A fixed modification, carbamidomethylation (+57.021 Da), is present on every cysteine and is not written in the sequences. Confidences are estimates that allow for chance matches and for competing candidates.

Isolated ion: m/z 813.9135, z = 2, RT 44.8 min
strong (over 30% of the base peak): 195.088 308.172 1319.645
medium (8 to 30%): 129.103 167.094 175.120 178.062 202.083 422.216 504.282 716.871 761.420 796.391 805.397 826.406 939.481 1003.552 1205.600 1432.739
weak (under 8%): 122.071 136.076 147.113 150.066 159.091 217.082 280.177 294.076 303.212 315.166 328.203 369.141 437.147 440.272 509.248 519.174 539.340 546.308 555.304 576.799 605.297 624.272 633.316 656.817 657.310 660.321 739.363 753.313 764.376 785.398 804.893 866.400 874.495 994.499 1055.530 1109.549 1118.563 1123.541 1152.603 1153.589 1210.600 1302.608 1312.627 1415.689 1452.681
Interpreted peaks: 195.088 b2+ | 1319.645 y11+ | 308.172 b3+ | 175.120 y1+ | 1432.739 y12+ | 805.397 precursor-NH3++ | 716.871 y12++ | 1205.600 y10+ | 167.094 a2+ | 504.282 y4+ | 1003.552 y8+ | 422.216 b4+ | 202.083 internal NS | 761.420 y6+ | 874.495 y7+ | 633.316 y5+ | 804.893 precursor-H2O++ | 866.400 b8+ | 785.398 y13++ | 1302.608 y11-NH3+ | 1118.563 y9+ | 753.313 b7+ | 624.272 b6+ | 1452.681 b13+ | 660.321 y11++ | 1415.689 y12-NH3+ | 315.166 internal INS | 509.248 b5+ | 1123.541 b10+ | 280.177 a3+ | 994.499 b9+
Possible identities:
  GHINSDEIKETIDR (confidence 99%)
Modified residues: none; Formula: C67H111N21O26; Precursor error: +7.1 ppm; Backbone bonds with an ion: 11 of 13; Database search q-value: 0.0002; Protein match: Spectrin beta chain (NEMVEDRAFT_v1g165235, A7S1C0); Protein positions: 895-908; Protein's organism: Nematostella vectensis; Precursor neutral mass: 1625.812 Da

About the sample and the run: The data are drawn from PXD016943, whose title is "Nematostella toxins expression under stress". The analysed material came from Nematostella vectensis. The sample: material: whole polyps (3 females pooled); strain: North Carolina population; treatment: control (20 °C, normal conditions). Enzymatic digestion was performed using trypsin. Instrument = Q Exactive; fragmentation = HCD.